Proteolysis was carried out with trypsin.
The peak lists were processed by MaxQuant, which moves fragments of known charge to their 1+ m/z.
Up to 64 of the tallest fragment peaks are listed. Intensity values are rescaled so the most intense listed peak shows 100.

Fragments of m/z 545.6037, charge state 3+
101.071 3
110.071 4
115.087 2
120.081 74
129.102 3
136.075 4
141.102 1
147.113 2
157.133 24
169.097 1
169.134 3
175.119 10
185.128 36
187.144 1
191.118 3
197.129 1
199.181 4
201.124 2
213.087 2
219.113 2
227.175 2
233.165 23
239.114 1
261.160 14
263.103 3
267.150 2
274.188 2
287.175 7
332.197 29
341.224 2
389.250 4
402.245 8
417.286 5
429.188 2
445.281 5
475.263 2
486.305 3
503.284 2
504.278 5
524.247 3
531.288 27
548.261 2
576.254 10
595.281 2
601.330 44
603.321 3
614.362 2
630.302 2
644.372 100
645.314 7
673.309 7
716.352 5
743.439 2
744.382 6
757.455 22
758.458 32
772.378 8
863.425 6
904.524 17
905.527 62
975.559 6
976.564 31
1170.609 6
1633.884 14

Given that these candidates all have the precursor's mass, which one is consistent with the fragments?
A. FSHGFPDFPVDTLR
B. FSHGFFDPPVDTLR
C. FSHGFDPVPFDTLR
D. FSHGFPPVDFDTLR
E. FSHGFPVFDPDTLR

FSHGFPVFDPDTLR, labeled E. Match counts for b and y ions: 6 for A, 5 for B, 5 for C, 6 for D and 10 for E.

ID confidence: 99%
Explained peaks: imm H at 110.071; imm F at 120.081; y1+ at 175.119; y3+ at 389.250; b4+ at 429.188; y4+ at 504.278; a5+ at 548.261; b5+ at 576.254; y5+ at 601.330; a6+ at 645.314; b6+ at 673.309; y6+ at 716.352; a7+ at 744.382; b7+ at 772.378; y7+ at 863.425